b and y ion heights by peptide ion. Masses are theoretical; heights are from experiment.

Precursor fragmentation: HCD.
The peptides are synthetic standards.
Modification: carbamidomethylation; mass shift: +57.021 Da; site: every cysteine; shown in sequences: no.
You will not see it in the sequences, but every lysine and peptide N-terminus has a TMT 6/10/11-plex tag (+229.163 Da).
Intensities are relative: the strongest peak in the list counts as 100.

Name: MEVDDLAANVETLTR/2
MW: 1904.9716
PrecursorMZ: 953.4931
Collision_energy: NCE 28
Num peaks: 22
175.119 29 y1
276.167 6 y2
361.211 39 b1
389.251 4 y3
490.253 39 b2
589.322 32 b3
619.341 8 y5
704.349 78 b4
718.409 6 y6
819.376 100 b5
832.452 11 y7
903.489 24 y8
932.460 38 b6
974.527 21 y9
1003.497 22 b7
1074.534 10 b8
1087.611 58 y10
1188.577 7 b9
1202.638 36 y11
1287.645 4 b10
1317.664 14 y12
1416.688 18 b11

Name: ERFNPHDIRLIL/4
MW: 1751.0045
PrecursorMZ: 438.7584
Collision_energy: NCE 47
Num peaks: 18
132.102 21 y1
245.186 3 y2
258.161 70 b2²⁺
331.695 11 b3²⁺
359.213 20 b1
375.859 19 b7³⁺
388.716 100 b4²⁺
437.243 48 b5²⁺
465.588 3 b9³⁺
505.772 19 b6²⁺
514.371 22 y4
515.314 5 b2
563.286 82 b7²⁺
619.828 5 b8²⁺
627.455 19 y5
662.382 5 b3
742.482 9 y6
776.425 16 b4

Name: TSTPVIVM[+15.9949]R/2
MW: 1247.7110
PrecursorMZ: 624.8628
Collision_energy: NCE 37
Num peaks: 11
175.119 43 y1
331.218 17 b1
418.250 18 b2
519.298 58 b3
715.419 100 b5
730.428 2 y6
828.503 65 b6
831.476 1 y7
918.508 2 y8
927.571 20 b7
1074.607 1 b8

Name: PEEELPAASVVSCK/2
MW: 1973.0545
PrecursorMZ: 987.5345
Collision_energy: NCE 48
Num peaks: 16
327.223 3 b1
376.276 35 y1
456.266 94 b2
536.306 19 y2
585.308 100 b3
623.338 24 y3
714.351 95 b4
722.407 9 y4
821.475 1 y5
827.435 26 b5
908.507 3 y6
924.488 4 b6
995.525 5 b7
1066.562 1 b8
1147.634 2 y9
1153.594 1 b9

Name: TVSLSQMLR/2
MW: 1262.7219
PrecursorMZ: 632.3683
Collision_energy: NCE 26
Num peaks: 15
175.119 100 y1
288.203 5 y2
331.218 52 b1
419.243 5 y3
430.286 37 b2
517.318 20 b3
630.402 31 b4
634.334 18 y5
717.434 21 b5
747.418 15 y6
834.450 52 y7
845.493 59 b6
933.519 61 y8
976.534 69 b7
1089.618 64 b8

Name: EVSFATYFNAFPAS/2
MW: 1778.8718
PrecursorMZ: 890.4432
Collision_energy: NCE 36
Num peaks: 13
177.087 6 y2
274.140 100 y3
359.213 15 b1
421.208 11 y4
458.281 17 b2
545.313 23 b3
692.382 35 b4
763.419 57 b5
864.466 71 b6
1027.530 38 b7
1174.598 13 b8
1288.641 17 b9
1359.678 11 b10

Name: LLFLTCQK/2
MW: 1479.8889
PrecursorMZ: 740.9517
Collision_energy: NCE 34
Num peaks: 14
343.254 100 b1
376.276 54 y1
456.338 80 b2
504.334 23 y2
603.407 71 b3
664.365 42 y3
716.491 40 b4
765.413 66 y4
817.539 21 b5
878.497 48 y5
977.569 8 b6
1025.565 56 y6
1105.628 11 b7
1138.649 49 y7

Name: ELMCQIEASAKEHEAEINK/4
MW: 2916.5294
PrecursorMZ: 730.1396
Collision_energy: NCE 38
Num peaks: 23
359.213 46 b1
376.276 33 y1
472.297 99 b2
490.319 39 y2
603.337 100 b3
732.445 16 y4
763.368 37 b4
778.446 3 y9²⁺
803.482 21 y5
813.964 3 y10²⁺
857.480 7 y11²⁺
860.462 5 b11²⁺
891.427 48 b5
892.999 4 y12²⁺
924.984 5 b12²⁺
932.525 12 y6
957.520 6 y13²⁺
1004.511 8 b6
1069.584 8 y7
1093.553 2 b15²⁺
1133.553 5 b7
1198.627 3 y8
1204.590 3 b8

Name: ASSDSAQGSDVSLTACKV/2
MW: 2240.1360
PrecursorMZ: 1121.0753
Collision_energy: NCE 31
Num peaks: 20
301.207 20 b1
388.239 10 b2
475.344 20 y2
590.298 100 b4
635.375 30 y3
677.330 20 b5
706.412 30 y4
748.367 30 b6
807.460 40 y5
876.426 40 b7
920.544 10 y6
933.448 10 b8
1007.576 40 y7
1062.536 40 b17²⁺
1106.644 40 y8
1135.506 50 b10
1234.575 20 b11
1321.607 10 b12
1365.724 30 y11
1651.852 20 y14

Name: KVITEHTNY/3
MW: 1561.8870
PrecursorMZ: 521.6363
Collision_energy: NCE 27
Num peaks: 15
182.081 6 y1
294.218 2 b1²⁺
296.124 17 y2
343.752 3 b2²⁺
397.172 8 y3
400.294 6 b3²⁺
450.818 6 b4²⁺
515.339 100 b5²⁺
534.231 3 y4
583.869 100 b6²⁺
634.392 43 b7²⁺
691.414 7 b8²⁺
799.581 1 b3
900.628 1 b4
1029.671 13 b5